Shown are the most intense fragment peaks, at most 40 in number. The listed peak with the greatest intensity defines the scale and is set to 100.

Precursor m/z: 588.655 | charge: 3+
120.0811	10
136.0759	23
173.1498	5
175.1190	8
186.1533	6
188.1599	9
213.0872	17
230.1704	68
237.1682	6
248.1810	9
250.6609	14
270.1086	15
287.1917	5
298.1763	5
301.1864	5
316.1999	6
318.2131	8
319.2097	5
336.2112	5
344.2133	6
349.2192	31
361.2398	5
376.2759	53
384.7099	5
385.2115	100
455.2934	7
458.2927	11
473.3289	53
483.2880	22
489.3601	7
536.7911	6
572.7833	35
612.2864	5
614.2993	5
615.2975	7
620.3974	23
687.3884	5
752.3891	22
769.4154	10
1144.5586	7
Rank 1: (tmt)-GGRPGDYPDFPK(tmt) (very strong, 99%)
Molecular formula: C75[13C]8H124N18[15N]2O22 | Matched intensity: 75% | Bond coverage: 7 of 11 | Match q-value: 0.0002 | Observed mass: 1762.943 Da | Order not fixed by the main ion series: P4-D6, Y7-D9
What each peak is:
376.2759: y_1
473.3289: y_2
237.1682: y_2^2
620.3974: y_3
287.1917: b_1
344.2133: b_2
250.6609: b_3^2
769.4154: b_6
385.2115: b_6^2
1144.5586: b_9
572.7833: b_9^2
483.2880: b_3-NH3
752.3891: b_6-NH3
213.0872: internal PD
270.1086: internal PGD
120.0811: F immonium
136.0759: Y immonium
230.1704: cleaved tag

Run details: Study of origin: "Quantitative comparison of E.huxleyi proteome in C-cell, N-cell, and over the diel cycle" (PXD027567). Sample organism: Emiliania huxleyi. Digested with trypsin. The peptide ions were fragmented by HCD; the mass spectrometer was Q Exactive HF.